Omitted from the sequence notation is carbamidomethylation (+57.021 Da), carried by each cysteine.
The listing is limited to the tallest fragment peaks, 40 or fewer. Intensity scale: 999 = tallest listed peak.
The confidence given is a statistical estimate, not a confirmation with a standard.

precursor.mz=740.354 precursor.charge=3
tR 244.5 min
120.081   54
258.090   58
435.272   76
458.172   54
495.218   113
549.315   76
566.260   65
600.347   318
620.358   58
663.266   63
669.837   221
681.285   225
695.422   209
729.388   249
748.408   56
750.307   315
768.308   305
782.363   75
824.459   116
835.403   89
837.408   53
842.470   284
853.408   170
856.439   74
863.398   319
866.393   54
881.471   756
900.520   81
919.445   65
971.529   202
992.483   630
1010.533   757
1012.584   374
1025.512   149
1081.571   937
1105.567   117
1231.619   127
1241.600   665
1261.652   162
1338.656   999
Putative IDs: {"HDELADSLPCAEGEFIFLR": 0.99}
Modifications: only the fixed ones
Molecular formula: C98H147N25O32S
Monoisotopic mass: 2218.0365 Da
Matched intensity: 65%
Bond coverage: 13 of 18
Source protein: 5'-3' exoribonuclease 2 (XRN2, Q9H0D6)
Protein positions: 287-305
Taxon: Homo sapiens
Identified fragments: {"120.081": "immonium F", "258.090": "int. PC", "435.272": "y3+", "458.172": "int. PCAE", "495.218": "b4+", "566.260": "b5+", "663.266": "b6-H2O+", "669.837": "y11++", "681.285": "b6+", "695.422": "y5+", "750.307": "b7-H2O+", "768.308": "b7+", "824.459": "y6+", "863.398": "b8-H2O+", "881.471": "y7+", "919.445": "y16++", "1010.533": "y8+", "1081.571": "y9+", "1241.600": "y10+", "1338.656": "y11+"}

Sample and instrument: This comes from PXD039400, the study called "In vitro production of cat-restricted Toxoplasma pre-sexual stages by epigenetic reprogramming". Organisms in this study: Homo sapiens and Toxoplasma gondii RH. Infected human fibroblasts were lysed in cell lysis buffer. Proteins were stacked on a NuPAGE gel and digested in-gel with trypsin. NanoLC-MS/MS used a 200 cm µPAC column, a 360-min gradient and a Q Exactive HF. Recorded for this sample: strain: RH AP2XII-1 mAID / AP2XI-2 mAID; material: infected human foreskin fibroblast cells; genotype: AP2XII-1 and AP2XI-2 conditional double knockdown (auxin-inducible degron); treatment: indole-3-acetic acid (AP2 depletion); time: 48 h; medium: DMEM with 10% fetal bovine serum. The protease here was trypsin. Spectra were acquired on Q Exactive HF.